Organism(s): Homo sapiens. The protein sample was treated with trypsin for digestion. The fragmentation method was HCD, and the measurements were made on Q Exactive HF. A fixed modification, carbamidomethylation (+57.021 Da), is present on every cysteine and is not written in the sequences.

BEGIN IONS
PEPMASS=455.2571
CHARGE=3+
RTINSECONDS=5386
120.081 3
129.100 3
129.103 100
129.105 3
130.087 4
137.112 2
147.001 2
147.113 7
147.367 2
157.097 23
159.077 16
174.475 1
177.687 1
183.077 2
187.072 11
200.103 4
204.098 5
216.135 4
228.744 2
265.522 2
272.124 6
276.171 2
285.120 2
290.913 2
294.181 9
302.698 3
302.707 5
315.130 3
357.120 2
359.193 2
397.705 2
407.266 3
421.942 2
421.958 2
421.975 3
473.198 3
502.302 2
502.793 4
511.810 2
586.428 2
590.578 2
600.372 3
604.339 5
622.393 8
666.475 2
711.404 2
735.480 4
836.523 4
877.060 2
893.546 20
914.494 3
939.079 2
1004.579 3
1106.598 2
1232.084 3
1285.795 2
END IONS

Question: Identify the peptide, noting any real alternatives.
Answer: GVDAQGTLSKIFK - very strong

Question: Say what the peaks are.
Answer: 120.08 (immonium F), 129.10 (a2), 130.09 (y1-NH3), 147.11 (y1), 157.10 (b2), 159.08 (internal-GT), 187.07 (internal-DA), 200.10 (internal-AQ), 216.14 (internal-SK), 272.12 (b3), 276.17 (y2-H2O), 294.18 (y2), 302.70 (y5-H2O²⁺), 315.13 (internal-DAQ), 359.19 (internal-GTLS), 407.27 (y3), 502.30 (y9-H2O²⁺), 502.79 (y9-NH3²⁺), 604.34 (y11²⁺), 622.39 (y5), 735.48 (y6), 836.52 (y7), 893.55 (y8), 1004.58 (y9-NH3)

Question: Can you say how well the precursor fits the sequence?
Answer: The calculated value is m/z 455.2575, and the resulting error is -0.9 ppm.

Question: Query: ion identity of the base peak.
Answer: The peak at m/z 129.103 is assigned to a2, which represents the first 2 residues (GV), charge 1+, minus CO.

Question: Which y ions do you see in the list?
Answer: y1, y2, y3, y5, y6, y7, y8 and y11.